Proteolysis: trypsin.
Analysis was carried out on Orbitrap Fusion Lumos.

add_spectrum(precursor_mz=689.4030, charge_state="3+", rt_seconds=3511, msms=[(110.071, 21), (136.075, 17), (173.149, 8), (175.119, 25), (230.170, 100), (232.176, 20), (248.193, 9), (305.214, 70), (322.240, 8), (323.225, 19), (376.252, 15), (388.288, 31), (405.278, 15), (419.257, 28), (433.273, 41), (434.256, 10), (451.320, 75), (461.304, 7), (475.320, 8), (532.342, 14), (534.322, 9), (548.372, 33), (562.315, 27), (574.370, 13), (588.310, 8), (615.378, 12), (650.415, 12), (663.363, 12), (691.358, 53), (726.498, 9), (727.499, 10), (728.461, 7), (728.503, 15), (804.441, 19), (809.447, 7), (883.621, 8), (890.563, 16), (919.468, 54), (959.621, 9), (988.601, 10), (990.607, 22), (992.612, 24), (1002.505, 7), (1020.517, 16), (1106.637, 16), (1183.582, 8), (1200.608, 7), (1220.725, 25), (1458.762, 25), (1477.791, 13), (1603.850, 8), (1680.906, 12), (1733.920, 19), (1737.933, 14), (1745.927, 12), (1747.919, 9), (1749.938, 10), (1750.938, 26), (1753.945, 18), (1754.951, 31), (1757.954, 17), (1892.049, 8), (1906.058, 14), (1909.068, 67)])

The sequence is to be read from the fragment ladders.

The uncharged mass of the precursor at m/z 689.4030 (3+) is 2065.187 Da.

The b ladder begins at 1.007 (a proton) and is read from the N-terminus:
b1 433.273: +432.266 = Q with the terminal +304.21
b2 562.315: +129.042 = E
b3 691.358: +129.043 = E
b4 804.441: +113.083 = L/I
b5 919.468: +115.027 = D
b6 1020.517: +101.049 = T
b7 1183.582: +163.065 = Y
Subtracting water and the last b ion from MH+: 864.60 = possibly K(+304.21) + K(+304.21)

The steps fix [TMTpro]-QEELDTY(864.60 Da), where a mass stands for residues that they leave open. L stands for leucine or isoleucine, which have the same mass.

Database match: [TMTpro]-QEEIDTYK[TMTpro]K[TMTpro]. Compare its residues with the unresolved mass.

864.60 = K[TMTpro]K[TMTpro] (calculated 864.604)
Its calculated mass is 2065.188 Da, and the precursor gives 2065.187.

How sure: very strong
Fragment matches: 451.320 -> y1, 305.214 -> tag ion, 919.468 -> b5, 691.358 -> b3, 433.273 -> b1, 562.315 -> b2, 804.441 -> b4, 136.075 -> imm Y, 1020.517 -> b6, 405.278 -> a1, 574.370 -> y4^2, 663.363 -> a3, 534.322 -> a2, 883.621 -> y2, 1183.582 -> b7, 1002.505 -> b6-H2O
Likely interfering peptide: [TMTpro]-NPVIAQK[TMTpro] (2+), giving 615.378 -> b3, 650.415 -> y3, 728.461 -> b4, 959.621 -> y6